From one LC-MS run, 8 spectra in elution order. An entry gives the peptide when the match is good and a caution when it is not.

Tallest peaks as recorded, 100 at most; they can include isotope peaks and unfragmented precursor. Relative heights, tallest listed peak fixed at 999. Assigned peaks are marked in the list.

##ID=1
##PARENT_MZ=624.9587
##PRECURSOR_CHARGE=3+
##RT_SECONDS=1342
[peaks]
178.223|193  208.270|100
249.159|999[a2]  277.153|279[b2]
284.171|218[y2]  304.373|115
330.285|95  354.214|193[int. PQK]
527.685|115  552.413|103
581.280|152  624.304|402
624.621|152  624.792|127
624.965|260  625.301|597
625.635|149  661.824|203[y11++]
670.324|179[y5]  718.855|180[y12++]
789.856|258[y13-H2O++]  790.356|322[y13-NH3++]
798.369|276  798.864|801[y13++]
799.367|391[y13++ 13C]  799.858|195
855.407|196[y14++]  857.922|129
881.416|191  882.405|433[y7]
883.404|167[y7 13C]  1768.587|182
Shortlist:
  YLC[Carbamidomethyl]NSPQKPN[Deamidated]DRDHK, very strong
PTMs: carbamidomethylation on C3 and deamidation on N10 | Matched intensity: 58% | Taxon: Homo sapiens

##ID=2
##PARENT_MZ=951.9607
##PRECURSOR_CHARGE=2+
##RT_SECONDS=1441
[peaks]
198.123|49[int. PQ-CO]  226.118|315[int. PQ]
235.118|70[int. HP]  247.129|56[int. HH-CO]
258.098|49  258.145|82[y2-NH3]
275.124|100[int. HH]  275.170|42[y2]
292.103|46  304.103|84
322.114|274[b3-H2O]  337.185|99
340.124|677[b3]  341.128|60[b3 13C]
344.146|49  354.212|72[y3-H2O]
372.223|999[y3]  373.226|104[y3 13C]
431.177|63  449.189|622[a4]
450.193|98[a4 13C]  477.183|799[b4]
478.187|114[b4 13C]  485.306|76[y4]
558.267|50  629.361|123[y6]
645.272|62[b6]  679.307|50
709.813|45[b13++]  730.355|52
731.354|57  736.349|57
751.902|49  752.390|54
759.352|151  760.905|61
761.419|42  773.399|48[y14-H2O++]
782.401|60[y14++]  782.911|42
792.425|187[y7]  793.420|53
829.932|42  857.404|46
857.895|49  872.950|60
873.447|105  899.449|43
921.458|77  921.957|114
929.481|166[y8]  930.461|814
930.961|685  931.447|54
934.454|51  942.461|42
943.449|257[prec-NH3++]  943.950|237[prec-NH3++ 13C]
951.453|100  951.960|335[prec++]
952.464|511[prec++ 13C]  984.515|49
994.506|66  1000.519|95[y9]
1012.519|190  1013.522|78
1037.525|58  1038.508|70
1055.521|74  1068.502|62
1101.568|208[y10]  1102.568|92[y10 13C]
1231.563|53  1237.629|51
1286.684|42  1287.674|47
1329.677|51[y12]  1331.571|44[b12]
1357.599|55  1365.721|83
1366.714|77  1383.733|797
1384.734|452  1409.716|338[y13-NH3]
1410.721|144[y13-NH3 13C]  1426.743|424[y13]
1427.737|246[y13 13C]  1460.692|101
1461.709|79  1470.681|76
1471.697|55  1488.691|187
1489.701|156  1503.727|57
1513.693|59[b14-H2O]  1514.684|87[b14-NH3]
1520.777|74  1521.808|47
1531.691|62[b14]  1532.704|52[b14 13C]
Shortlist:
  DSHHPAR[Deamidated]TAHYGSLPQK, strong
PTMs: citrullination on R7 | Matched intensity: 57% | Taxon: Homo sapiens

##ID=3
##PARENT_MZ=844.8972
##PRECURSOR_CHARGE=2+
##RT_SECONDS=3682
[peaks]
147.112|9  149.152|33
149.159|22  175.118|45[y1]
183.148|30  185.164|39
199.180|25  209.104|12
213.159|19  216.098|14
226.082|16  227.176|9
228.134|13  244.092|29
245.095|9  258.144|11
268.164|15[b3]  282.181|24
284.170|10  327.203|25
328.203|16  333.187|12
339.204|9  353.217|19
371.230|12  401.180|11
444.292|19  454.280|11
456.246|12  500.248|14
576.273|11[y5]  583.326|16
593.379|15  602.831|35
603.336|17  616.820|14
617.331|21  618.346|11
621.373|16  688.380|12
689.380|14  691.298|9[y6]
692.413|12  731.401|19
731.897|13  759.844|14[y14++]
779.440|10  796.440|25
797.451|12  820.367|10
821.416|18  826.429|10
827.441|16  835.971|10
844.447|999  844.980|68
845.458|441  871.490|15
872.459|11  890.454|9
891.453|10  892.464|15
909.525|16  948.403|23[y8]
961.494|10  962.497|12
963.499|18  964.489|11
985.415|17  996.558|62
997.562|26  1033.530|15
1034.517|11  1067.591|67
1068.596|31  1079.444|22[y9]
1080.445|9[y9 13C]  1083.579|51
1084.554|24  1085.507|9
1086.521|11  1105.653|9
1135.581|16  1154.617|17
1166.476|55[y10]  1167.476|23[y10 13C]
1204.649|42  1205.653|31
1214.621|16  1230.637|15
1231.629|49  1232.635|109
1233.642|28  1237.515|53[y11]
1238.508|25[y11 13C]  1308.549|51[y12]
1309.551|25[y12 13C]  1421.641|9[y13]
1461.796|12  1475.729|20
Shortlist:
  GLPLAASMQEDEQSGR, very strong
PTMs: none | Matched intensity: 11% | Taxon: Homo sapiens

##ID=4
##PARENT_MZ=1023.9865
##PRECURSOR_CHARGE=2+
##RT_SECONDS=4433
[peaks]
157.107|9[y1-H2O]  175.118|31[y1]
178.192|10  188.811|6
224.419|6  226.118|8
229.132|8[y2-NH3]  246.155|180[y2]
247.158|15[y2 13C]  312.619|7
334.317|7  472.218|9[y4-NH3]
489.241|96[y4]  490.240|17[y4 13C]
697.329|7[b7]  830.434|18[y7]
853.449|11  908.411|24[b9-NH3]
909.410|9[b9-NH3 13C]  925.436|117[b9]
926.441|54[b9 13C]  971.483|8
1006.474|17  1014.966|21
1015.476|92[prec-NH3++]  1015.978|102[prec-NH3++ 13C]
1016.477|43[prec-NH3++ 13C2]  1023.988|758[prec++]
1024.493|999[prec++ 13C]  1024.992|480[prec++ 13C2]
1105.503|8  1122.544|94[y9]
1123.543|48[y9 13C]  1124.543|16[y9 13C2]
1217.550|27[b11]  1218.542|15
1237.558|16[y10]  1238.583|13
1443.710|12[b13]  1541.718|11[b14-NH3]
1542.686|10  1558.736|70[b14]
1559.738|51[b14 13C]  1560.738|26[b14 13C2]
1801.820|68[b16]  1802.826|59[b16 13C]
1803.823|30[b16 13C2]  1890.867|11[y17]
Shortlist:
  RAED[Dehydrated]GSVIDYELIDQDAR, weak
  RAEDGS[Dehydrated]VIDYELIDQDAR, very weak
  RAE[Dehydrated]DGSVIDYELIDQDAR, very weak
The doubt is over which residue is modified.
Taxon: Homo sapiens

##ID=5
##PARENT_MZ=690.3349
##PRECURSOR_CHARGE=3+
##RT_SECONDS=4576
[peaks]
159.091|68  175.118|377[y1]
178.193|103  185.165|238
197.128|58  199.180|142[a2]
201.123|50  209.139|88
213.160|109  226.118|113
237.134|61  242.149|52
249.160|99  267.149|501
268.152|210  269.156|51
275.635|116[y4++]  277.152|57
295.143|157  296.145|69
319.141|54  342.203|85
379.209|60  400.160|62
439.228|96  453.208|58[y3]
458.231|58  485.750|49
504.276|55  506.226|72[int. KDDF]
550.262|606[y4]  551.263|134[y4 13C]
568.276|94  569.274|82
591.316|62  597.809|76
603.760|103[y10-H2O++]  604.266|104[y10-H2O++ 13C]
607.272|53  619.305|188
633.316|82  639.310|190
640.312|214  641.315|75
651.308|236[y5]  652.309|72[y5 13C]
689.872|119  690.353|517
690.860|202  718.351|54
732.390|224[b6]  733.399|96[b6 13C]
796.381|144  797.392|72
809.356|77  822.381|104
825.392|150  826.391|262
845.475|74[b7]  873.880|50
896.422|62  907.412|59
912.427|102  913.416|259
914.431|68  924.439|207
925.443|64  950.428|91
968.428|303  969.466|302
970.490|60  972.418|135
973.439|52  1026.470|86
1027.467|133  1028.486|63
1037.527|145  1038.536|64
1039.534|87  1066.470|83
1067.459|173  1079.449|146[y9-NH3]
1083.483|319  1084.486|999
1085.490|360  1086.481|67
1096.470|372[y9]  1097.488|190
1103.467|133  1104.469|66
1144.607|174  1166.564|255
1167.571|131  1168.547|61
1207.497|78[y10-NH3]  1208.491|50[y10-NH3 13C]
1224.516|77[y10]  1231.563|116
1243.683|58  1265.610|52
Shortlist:
  LIKDDFLQQN[Ammonia-loss]GYTPYDR, weak
  LIKDDFLQQ[Ammonia-loss]NGYTPYDR, very weak
The doubt is over which residue is modified.

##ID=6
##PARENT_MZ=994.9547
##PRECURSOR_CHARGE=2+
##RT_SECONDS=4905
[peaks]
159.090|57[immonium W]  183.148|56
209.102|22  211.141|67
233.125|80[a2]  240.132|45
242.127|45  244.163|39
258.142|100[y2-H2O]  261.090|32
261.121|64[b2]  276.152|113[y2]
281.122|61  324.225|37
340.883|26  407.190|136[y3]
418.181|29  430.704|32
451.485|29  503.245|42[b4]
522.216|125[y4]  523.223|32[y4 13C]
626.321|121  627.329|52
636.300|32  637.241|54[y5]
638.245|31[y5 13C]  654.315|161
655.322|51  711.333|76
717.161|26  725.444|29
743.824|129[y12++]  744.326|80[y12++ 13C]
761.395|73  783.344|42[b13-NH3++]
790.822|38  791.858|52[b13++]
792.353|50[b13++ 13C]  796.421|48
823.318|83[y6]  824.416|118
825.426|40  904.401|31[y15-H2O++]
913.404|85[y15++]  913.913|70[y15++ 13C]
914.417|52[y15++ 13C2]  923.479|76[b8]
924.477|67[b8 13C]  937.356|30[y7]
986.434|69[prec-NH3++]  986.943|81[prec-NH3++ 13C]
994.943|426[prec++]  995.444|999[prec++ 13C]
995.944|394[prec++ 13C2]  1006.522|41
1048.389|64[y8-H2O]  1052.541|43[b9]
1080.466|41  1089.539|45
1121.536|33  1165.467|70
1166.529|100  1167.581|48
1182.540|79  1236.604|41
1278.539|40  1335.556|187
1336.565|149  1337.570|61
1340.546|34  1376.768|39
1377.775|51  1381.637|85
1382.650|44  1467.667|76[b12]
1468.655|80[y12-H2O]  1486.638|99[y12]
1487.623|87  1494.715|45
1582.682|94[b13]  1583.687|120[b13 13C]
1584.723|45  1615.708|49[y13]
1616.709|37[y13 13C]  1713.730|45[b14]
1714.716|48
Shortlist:
  YPIEHGIIT[Formyl]NWDDMEK, strong
PTMs: formylation on T9 | Matched intensity: 61%

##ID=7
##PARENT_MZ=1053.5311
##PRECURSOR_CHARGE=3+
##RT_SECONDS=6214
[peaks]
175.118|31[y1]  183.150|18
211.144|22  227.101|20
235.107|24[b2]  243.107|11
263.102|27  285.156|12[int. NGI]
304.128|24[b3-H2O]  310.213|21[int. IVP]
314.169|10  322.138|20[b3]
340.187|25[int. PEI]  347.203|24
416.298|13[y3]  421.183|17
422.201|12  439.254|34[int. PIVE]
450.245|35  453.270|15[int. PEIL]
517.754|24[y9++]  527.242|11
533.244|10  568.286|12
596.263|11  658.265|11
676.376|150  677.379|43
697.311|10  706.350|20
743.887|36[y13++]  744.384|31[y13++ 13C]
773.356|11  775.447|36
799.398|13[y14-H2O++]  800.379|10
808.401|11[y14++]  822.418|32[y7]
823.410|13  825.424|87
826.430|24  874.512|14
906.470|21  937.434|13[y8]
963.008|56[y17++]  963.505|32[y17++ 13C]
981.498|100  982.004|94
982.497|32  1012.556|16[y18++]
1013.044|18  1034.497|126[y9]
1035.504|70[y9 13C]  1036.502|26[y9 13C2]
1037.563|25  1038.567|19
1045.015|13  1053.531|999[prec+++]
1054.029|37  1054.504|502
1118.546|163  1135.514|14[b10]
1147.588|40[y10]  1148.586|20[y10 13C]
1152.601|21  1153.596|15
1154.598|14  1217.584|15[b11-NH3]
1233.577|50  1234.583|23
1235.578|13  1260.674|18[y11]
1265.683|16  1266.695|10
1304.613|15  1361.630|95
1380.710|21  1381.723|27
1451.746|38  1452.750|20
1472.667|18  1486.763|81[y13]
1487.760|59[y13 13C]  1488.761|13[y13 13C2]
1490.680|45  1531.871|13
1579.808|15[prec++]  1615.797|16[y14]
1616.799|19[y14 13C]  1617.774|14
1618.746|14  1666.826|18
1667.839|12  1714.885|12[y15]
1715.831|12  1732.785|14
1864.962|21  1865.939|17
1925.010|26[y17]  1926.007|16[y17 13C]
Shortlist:
  YASIC[Carbamidomethyl]QQNGIVPIVEPEILPDGD[Dehydrated]HDLKR, weak
  YASIC[Carbamidomethyl]QQNGIVPIVEPEILPDGDHD[Dehydrated]LKR, weak
The doubt is over which residue is modified.

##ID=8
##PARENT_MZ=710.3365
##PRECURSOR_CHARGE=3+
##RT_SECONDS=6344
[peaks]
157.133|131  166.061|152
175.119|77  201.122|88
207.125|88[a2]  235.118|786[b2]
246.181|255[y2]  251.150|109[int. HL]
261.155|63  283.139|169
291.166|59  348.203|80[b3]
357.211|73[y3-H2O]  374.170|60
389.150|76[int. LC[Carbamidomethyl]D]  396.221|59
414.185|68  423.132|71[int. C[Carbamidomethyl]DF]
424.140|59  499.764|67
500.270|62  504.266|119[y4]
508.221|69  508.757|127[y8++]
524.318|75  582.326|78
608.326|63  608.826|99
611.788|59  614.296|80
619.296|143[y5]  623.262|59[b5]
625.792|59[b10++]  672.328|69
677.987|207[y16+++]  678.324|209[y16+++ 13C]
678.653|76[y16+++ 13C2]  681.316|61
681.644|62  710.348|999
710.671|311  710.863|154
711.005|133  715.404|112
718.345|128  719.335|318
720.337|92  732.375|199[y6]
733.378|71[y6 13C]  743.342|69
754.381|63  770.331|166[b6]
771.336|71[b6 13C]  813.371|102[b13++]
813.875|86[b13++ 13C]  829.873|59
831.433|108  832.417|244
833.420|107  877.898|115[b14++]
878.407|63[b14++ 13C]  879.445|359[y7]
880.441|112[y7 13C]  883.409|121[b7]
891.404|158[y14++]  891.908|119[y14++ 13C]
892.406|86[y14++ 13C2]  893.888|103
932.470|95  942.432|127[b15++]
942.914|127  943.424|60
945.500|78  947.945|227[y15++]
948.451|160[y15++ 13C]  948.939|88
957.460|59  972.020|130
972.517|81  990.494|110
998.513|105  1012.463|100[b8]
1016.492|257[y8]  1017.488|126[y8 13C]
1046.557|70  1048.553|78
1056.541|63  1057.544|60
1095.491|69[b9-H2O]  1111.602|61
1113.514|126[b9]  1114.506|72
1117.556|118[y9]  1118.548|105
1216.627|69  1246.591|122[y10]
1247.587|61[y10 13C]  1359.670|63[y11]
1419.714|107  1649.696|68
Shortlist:
  PHLC[Carbamidomethyl]DFLETHFLDEEVK, very strong
PTMs: carbamidomethylation on C4 | Matched intensity: 48% | Taxon: Homo sapiens

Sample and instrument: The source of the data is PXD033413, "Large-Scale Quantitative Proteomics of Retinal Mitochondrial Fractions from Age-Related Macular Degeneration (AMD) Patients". Organism of origin: Homo sapiens. Sample conditions: material: retinal pigment epithelium, organelle-enriched fraction; clinical group: early AMD (Minnesota Grading System stage 2). The protein sample was treated with trypsin for digestion. The experiment used Orbitrap Fusion Lumos as its mass spectrometer.